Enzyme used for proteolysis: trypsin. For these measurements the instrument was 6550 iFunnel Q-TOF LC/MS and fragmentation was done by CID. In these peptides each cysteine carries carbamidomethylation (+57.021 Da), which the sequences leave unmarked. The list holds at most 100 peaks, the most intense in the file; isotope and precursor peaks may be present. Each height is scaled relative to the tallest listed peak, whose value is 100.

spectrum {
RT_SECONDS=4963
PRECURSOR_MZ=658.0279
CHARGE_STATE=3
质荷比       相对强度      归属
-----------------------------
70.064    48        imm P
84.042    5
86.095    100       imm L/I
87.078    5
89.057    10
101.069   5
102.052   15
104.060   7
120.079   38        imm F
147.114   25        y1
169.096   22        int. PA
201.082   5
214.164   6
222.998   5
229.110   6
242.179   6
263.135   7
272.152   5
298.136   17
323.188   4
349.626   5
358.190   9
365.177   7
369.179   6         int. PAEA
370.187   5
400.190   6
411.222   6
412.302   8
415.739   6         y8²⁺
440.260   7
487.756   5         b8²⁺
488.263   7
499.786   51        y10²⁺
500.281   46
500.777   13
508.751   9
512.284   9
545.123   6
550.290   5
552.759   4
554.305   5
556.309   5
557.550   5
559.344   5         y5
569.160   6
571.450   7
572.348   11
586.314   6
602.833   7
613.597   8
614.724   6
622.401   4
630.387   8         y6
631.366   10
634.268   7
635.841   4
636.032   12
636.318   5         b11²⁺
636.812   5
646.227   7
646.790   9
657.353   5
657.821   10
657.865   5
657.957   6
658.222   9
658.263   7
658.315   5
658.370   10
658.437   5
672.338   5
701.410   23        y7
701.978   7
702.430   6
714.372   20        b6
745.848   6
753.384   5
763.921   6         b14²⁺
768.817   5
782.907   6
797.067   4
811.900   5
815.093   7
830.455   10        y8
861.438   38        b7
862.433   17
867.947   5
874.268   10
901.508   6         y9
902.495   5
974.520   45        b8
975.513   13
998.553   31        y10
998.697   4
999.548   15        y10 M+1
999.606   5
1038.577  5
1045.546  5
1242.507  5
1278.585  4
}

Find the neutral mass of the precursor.
Subtract 1.00728 from the m/z and multiply the result by 3: 1971.062 Da.

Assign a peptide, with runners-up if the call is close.
  KVEVEEFLPAEAAIDAIK [0.99]

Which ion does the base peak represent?
Peak m/z 86.095 -> imm L/I: the immonium ion of leucine or isoleucine.

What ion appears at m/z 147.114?
Peak at m/z 147.114, assigned y1: the last residue (K), charge 1+.

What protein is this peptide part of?
inorganic diphosphatase (L484_026756, W9SD68, Morus notabilis), residues 194 to 211.